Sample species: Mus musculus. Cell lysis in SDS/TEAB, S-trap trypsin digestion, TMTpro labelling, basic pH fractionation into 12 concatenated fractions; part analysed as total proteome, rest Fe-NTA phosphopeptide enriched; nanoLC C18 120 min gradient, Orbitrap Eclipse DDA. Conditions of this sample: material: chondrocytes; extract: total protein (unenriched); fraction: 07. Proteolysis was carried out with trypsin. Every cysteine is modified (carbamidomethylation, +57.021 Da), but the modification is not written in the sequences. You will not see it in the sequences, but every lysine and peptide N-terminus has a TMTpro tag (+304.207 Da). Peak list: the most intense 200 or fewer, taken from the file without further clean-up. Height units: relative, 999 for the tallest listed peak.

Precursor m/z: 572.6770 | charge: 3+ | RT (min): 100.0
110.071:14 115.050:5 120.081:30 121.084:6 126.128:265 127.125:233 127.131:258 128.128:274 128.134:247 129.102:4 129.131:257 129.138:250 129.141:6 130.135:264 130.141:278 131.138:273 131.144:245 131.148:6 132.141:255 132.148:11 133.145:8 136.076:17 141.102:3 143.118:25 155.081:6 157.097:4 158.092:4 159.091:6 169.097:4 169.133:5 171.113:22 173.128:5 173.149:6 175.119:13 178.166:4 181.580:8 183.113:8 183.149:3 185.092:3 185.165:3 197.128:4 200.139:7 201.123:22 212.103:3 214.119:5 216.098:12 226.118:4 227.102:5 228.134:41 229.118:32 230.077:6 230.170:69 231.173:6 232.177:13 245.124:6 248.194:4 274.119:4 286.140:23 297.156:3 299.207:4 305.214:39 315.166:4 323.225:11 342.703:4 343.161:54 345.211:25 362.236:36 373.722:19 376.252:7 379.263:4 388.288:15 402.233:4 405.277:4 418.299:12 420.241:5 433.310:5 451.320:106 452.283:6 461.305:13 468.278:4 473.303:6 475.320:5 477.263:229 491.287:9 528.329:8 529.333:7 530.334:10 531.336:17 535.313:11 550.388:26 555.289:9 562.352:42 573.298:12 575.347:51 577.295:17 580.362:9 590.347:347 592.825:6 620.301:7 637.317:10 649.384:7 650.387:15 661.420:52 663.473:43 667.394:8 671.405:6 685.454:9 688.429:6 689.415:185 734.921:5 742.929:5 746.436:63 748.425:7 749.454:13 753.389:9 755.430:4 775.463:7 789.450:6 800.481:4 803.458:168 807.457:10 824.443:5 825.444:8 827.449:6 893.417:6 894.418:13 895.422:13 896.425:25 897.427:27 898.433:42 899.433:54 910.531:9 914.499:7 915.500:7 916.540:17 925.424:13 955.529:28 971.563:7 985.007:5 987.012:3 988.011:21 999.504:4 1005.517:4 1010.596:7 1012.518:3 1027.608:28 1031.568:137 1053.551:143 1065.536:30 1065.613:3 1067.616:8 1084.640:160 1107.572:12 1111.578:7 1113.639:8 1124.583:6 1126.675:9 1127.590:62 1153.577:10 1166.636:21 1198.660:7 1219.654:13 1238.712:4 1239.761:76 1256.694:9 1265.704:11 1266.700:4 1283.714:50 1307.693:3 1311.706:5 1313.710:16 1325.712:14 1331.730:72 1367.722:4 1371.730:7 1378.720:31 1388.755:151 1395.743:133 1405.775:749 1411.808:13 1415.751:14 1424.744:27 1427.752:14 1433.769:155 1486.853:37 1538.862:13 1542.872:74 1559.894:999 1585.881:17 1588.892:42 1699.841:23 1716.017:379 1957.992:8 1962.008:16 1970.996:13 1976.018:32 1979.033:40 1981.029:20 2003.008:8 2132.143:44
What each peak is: 451.320 -> y1, 550.388 -> y2, 663.473 -> y3, 800.481 -> y4, 1027.608 -> y7, 1126.675 -> y8, 1239.761 -> y9, 362.236 -> b1, 477.263 -> b2, 590.347 -> b3, 689.415 -> b4, 746.436 -> b5, 803.458 -> b6, 916.540 -> b7, 1053.551 -> b8, 1166.636 -> b9, 1265.704 -> b10, 433.310 -> y1-H2O, 671.405 -> b4-H2O, 562.352 -> a3, 661.420 -> a4, 775.463 -> a6, 1716.017 -> precursor, 214.119 -> int VGG, 228.134 -> int GGL, 305.214 -> whole tag, 126.128 -> tag reporter, 127.125 -> tag reporter, 127.131 -> tag reporter, 128.128 -> tag reporter, 128.134 -> tag reporter, 129.131 -> tag reporter, 129.138 -> tag reporter, 129.141 -> tag reporter, 130.135 -> tag reporter, 130.141 -> tag reporter, 131.138 -> tag reporter, 131.144 -> tag reporter, 131.148 -> tag reporter, 132.141 -> tag reporter, 132.148 -> tag reporter, 133.145 -> tag reporter, 1266.700 -> b10 M+1
Suggested sequence: GDLVGGLDIVK with a sodium ion in place of a proton (+21.982 Da) (unlocalised)
Assignment confidence: 90%
Protein: Glutaredoxin-3 (Glrx3, Q9CQM9); Protein positions: 311-321; Taxon: Mus musculus